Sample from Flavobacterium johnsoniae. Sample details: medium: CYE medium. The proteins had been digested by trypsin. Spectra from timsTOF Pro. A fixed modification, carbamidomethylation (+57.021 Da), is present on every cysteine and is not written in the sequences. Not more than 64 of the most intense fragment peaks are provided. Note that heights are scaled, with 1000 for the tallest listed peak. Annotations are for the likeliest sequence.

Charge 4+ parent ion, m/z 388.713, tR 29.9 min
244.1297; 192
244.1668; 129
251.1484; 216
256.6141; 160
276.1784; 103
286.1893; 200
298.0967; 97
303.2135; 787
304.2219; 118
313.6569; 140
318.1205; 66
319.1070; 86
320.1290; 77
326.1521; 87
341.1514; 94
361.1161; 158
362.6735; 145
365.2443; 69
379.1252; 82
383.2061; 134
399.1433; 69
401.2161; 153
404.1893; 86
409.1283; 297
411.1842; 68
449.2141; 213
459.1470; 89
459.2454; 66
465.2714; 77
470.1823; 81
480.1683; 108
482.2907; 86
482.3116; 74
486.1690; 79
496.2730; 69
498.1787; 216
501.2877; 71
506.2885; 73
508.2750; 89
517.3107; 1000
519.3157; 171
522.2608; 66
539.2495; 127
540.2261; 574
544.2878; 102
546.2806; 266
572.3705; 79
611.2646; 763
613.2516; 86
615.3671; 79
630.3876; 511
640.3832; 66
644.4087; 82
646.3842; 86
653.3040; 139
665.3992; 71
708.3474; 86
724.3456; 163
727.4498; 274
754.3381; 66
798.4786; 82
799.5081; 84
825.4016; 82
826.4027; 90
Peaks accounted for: 286.1893 -> y2-NH3 | 303.2135 -> y2 | 361.1161 -> internal-CEA | 401.2161 -> y3-NH3 | 404.1893 -> b7-H2O++ | 411.1842 -> internal-IHC | 498.1787 -> internal-HCEA | 517.3107 -> y4 | 540.2261 -> internal-IHCE | 544.2878 -> y9++ | 630.3876 -> y5 | 727.4498 -> y6 | 798.4786 -> y7 | 825.4016 -> b7
Leading candidate: TIIHCEAPLVDKR
Assignment confidence: 99%
Calculated mass: 1550.8239 Da
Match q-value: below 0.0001